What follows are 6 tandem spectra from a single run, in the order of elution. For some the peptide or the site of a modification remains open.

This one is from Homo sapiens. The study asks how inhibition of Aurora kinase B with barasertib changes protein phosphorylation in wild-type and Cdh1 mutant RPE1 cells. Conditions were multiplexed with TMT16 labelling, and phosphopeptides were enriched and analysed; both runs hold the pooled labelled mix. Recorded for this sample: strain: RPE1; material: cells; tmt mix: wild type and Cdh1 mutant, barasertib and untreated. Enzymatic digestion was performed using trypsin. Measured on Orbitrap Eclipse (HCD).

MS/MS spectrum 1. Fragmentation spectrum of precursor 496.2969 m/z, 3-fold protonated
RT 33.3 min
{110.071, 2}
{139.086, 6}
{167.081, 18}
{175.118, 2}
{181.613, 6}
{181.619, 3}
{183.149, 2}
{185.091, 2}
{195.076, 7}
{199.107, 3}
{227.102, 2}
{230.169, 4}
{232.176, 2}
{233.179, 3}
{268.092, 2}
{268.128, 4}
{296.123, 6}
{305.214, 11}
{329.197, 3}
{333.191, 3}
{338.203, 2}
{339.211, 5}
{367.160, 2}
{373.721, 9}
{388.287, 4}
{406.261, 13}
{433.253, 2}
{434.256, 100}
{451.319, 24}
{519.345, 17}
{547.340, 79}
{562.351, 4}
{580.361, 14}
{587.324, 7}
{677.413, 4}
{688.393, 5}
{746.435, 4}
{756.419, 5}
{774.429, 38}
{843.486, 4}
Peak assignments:
ion	m/z
y1 +K[+304.2071]	451.32
y2 +E	580.36
y3 +P	677.41
y3++	339.21
y4 +S[-18.0106]	746.44
y4++	373.72
y5 +P	843.49
b1 +[+304.2071]-E	434.26
b2 +L	547.34
y2-H2O	562.35
a1	406.26
a2	519.35
internal PS[-18.0106]-CO	139.09
internal PS[-18.0106]	167.08
internal PE-CO	199.11
internal PE	227.10
internal S[-18.0106]PE	296.12
whole tag	305.21
Proposed peptides:
- [+304.2071]-ELPPS[-18.0106]PEK[+304.2071] [high]
Elemental formula: C56[13C]14H113N11[15N]4O19
Share of listed intensity explained: 75%
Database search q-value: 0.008

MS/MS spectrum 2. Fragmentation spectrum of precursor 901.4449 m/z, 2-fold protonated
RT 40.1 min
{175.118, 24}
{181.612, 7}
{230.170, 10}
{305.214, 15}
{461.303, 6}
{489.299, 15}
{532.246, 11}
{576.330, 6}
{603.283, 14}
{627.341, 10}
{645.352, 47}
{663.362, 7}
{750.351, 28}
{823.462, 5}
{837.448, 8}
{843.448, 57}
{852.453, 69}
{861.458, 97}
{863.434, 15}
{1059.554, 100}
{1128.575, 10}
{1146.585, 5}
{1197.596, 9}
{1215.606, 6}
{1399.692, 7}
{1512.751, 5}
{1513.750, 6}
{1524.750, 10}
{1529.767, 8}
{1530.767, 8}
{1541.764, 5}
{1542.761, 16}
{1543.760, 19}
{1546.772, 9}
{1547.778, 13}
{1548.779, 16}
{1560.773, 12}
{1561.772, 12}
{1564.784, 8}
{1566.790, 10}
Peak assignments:
ion	m/z
y1 +R	175.12
y5	532.25
y6 +A	603.28
y7 +F	750.35
y8 +I	863.43
y10 +PV	1059.55
b2 +[+304.2071]-PS	489.30
b3 +S	576.33
b12	1512.75
y11-H3PO4	1128.58
y12-H3PO4	1215.61
b4-H3PO4	645.35
a2	461.30
parent-H3PO4++	852.45
whole tag	305.21
b12 isotope	1513.75
Proposed peptides:
- [+304.2071]-PSSS[+79.9663]PVIFAGGQDR [high]
Elemental formula: C69[13C]7H122N19[15N]2O27P
Share of listed intensity explained: 51%

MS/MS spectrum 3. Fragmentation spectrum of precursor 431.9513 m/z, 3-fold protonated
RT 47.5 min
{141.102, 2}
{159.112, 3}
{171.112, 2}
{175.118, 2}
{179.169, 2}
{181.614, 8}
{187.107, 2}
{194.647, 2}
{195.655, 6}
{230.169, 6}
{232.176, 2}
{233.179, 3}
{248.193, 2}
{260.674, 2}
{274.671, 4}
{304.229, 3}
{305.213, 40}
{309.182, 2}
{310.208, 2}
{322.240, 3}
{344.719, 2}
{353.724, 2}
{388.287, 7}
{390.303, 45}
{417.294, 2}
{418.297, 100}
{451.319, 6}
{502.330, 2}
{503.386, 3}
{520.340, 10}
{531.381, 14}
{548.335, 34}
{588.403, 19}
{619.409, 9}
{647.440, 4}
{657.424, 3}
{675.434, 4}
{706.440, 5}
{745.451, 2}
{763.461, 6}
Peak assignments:
ion	m/z
y1 +K[+304.2071]	451.32
y2 +S[-18.0106]	520.34
y2++	260.67
y3 +V	619.41
y3++	310.21
y4 +S	706.44
y4++	353.72
y5 +G	763.46
b1 +[+304.2071]-I	418.30
b2 +I	531.38
b3 +G	588.40
b4 +S	675.43
y2-H2O	502.33
y4-H2O++	344.72
y5-H2O	745.45
b4-H2O	657.42
a1	390.30
a2	503.39
a4	647.44
internal SV-CO	159.11
internal IG	171.11
internal SV	187.11
whole tag	305.21
Proposed peptides:
- [+304.2071]-IIGSVS[-18.0106]K[+304.2071] [high]
Elemental formula: C47[13C]14H106N10[15N]4O15
Share of listed intensity explained: 76%
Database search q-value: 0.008

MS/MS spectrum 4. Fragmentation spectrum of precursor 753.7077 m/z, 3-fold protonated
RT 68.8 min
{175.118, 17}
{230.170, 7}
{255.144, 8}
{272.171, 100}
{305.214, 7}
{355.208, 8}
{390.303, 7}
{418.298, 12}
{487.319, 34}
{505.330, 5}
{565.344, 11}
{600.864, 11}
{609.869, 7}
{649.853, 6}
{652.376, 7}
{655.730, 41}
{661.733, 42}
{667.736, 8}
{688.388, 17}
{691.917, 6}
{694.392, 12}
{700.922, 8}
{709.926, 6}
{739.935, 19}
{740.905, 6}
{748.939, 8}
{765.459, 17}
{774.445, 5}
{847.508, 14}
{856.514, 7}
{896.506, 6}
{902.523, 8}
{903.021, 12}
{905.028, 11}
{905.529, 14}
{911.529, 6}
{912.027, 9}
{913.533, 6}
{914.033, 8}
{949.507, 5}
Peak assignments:
ion	m/z
y1 +R	175.12
y2 +P	272.17
b1 +[+304.2071]-L	418.30
y2-NH3	255.14
y3-H3PO4	355.21
y5-H3PO4	565.34
y6-H3PO4	652.38
y7-H3PO4	765.46
b2-H3PO4	487.32
b6-H3PO4++	649.85
a1	390.30
whole tag	305.21
Proposed peptides:
- [+304.2071]-LS[+79.9663]PK[+304.2071]S[+79.9663]DISPLT[+79.9663]PR [high]
Elemental formula: C78[13C]14H160N19[15N]4O35P3
Share of listed intensity explained: 43%

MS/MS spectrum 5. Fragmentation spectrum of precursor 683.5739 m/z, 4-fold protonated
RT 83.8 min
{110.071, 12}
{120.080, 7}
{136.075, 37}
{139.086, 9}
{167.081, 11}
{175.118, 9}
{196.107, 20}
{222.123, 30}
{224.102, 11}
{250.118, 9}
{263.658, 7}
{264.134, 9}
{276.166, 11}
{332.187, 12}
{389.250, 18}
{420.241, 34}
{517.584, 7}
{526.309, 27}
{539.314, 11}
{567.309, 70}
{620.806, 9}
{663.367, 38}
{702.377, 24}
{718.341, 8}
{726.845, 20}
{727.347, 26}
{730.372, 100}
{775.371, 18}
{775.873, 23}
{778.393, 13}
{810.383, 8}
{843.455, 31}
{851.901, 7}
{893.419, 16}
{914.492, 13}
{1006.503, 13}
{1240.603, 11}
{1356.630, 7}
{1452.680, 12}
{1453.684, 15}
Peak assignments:
ion	m/z
y1 +R	175.12
y2 +T	276.17
y3 +L	389.25
y4 +H	526.31
y4++	263.66
y5 +H	663.37
y5++	332.19
y6 +D	778.39
y7 +D	893.42
y8 +L	1006.50
y10 +SF	1240.60
y10++	620.81
y12 +PD	1452.68
y12++	726.85
y13++ +P	775.37
b1 +[+304.2071]-D	420.24
b2 +F	567.31
b3 +Y	730.37
b4 +L	843.46
b5 +A	914.49
a2	539.31
a3	702.38
imm H	110.07
imm F	120.08
imm Y	136.08
y12++ isotope	727.35
y13++ isotope	775.87
y12 isotope	1453.68
Proposed peptides:
- [+304.2071]-DFYLATS[+79.9663]PPDSFLDDHHLTR [high]
- [+304.2071]-DFYLAT[+79.9663]SPPDSFLDDHHLTR [very low]
The peaks do not settle the modification site.
Elemental formula: C114[13C]7H177N28[15N]2O40P
Share of listed intensity explained: 82%

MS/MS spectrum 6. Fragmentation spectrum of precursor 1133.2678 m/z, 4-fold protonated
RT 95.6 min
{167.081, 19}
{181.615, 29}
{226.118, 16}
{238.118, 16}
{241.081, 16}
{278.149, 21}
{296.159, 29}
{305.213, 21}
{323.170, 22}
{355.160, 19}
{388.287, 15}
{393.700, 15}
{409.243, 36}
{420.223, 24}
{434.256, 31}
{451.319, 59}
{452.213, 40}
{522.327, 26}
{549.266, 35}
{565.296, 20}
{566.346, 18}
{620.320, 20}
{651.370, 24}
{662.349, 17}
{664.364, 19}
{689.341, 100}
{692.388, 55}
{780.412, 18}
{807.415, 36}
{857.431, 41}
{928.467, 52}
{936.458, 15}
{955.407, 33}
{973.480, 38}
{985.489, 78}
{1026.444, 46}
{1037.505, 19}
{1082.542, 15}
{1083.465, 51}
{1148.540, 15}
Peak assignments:
ion	m/z
y1 +K[+304.2071]	451.32
y2 +D	566.35
b1 +[+304.2071]-E	434.26
b3 +GE	620.32
b6 +S[+79.9663]PA	955.41
b7 +A	1026.44
b8 +G	1083.47
y4-H3PO4	692.39
y5-H3PO4	807.42
y6-H3PO4	936.46
y7-H3PO4	1037.51
y15-H3PO4++	973.48
b4-H3PO4	689.34
b6-H3PO4	857.43
b7-H3PO4	928.47
b8-H3PO4	985.49
b9-H3PO4	1082.54
internal PQ	226.12
internal PPT-H2O	278.15
internal PPT	296.16
internal PPQ	323.17
internal PQE	355.16
internal PPTL	409.24
internal PPPQ	420.22
internal PPQE	452.21
internal PPTLL	522.33
internal PPPQE	549.27
internal PPQEL	565.30
internal PPTLLE	651.37
internal PPPQEL	662.35
internal PPQELV	664.36
whole tag	305.21
Proposed peptides:
- [+304.2071]-EGES[+79.9663]PAAGPPPQELVEEEPSAPPTLLEEETEDGS[+79.9663]DK[+304.2071] isolated at M+1 [low]
- [+304.2071]-EGES[+79.9663]PAAGPPPQ[+0.9840]ELVEEEPSAPPTLLEEETEDGS[+79.9663]DK[+304.2071] [very low]
The extra dalton could be deamidation or an isotope peak.